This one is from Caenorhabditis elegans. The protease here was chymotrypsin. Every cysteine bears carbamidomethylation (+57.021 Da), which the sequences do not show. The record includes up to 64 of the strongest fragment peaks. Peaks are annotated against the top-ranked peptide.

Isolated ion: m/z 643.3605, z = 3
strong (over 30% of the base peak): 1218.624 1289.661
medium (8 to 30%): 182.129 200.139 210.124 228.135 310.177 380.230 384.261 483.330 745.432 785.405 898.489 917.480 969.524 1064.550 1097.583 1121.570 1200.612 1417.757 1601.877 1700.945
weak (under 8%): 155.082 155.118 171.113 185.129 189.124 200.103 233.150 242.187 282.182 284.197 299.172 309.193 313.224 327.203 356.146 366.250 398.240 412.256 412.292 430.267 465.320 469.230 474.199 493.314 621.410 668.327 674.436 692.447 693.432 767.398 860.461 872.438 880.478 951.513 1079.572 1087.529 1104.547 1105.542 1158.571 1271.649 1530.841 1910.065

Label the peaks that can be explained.
233.15 = y2 | 745.43 = y6 | 860.46 = y7 | 917.48 = y8 | 1064.55 = y9 | 1121.57 = y10 | 1218.62 = y11 | 1289.66 = y12 | 1417.76 = y13 | 1530.84 = y14 | 1601.88 = y15 | 1700.95 = y16 | 228.14 = b2 | 327.20 = b3 | 398.24 = b4 | 1104.55 = y10-NH3 | 1200.61 = y11-H2O | 1271.65 = y12-H2O | 210.12 = b2-H2O | 309.19 = b3-H2O | 310.18 = b3-NH3 | 380.23 = b4-H2O | 493.31 = b5-H2O | 621.41 = b6-H2O | 692.45 = b7-H2O | 693.43 = b7-NH3 | 200.14 = a2 | 155.08 = internal PG | 171.11 = internal VA | 185.13 = internal AI | 242.19 = internal IK | 284.20 = internal VAI | 313.22 = internal AIK | 384.26 = internal AIKA | 412.29 = internal VAIK | 474.20 = internal PGFGD

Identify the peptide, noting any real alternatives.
{"QVVAIKAPGFGDNRKNTL": 0.99}